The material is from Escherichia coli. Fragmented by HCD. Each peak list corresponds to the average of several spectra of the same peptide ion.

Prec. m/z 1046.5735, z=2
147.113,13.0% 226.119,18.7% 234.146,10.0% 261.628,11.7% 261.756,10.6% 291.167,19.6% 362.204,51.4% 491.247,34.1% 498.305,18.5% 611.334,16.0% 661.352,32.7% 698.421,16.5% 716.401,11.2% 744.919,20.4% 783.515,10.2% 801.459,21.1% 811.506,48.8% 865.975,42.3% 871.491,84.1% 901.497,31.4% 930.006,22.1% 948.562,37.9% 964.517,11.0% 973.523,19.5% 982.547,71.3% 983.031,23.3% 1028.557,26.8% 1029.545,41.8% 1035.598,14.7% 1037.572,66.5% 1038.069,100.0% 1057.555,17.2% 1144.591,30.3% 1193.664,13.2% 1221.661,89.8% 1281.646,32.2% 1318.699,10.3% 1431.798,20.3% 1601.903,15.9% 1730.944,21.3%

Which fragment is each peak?
147.11	y1
234.15	y2
291.17	y3
362.20	y4
491.25	y5
661.35	y7
871.49	y9
1057.56	y11
1144.59	y12
1281.65	y13
498.31	b4
698.42	b6
811.51	b7
948.56	b8
1035.60	b9
1221.66	b11
611.33	b11^2+
1431.80	b13
716.40	b13^2+
744.92	b14^2+
1601.90	b15
801.46	b15^2+
1730.94	b16
865.98	b16^2+
901.50	b17^2+
930.01	b18^2+
973.52	b19^2+
964.52	b19-18^2+
783.52	a7
1193.66	a11
1037.57	precursor-18^2+
1038.07	precursor-17^2+

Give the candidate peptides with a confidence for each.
{"RVIESLIHSGEPLGLEAGSK": "very high"}